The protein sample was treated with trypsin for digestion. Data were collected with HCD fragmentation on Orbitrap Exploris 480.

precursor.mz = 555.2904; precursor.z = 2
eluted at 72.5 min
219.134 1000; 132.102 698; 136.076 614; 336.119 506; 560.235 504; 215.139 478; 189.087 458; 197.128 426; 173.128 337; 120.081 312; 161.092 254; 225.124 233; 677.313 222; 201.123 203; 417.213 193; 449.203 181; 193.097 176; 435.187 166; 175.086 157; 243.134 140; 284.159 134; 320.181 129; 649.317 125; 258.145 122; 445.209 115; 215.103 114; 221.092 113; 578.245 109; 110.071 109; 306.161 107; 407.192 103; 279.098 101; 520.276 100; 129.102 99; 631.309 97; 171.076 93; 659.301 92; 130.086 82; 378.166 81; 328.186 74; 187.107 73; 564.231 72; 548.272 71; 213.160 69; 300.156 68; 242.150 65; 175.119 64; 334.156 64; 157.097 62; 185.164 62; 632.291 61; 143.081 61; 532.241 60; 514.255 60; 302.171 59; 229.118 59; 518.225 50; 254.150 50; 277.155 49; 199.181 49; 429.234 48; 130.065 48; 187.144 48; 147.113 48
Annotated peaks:
132.102,y1
136.076,imm. Y
161.092,internal-TS-CO
171.076,internal-TS-H2O
185.164,internal-VI-CO
187.107,internal-DV-CO
189.087,internal-TS
193.097,internal-GY-CO
201.123,y2-H2O
213.160,internal-VI
215.103,internal-DV
215.139,a2
219.134,y2
221.092,internal-GY
225.124,b2-H2O
243.134,b2
279.098,internal-YD
300.156,b3
302.171,y3-H2O
320.181,y3
328.186,internal-DVI
336.119,internal-GYD
378.166,internal-YDV
429.234,internal-DVIT
435.187,internal-GYDV
445.209,b4-H2O
449.203,internal-LGYD
560.235,b5-H2O
578.245,b5
649.317,a6
659.301,b6-H2O
677.313,b6
Interpretation: ELGYDVITSL
Probability correct: 99%
PTMs: none
Matched intensity: 68%
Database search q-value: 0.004
Measured neutral mass: 1108.566 Da
Cleavage: one end was not made by the enzyme
Order not shown by the fragments: E1-L2, Y4-D5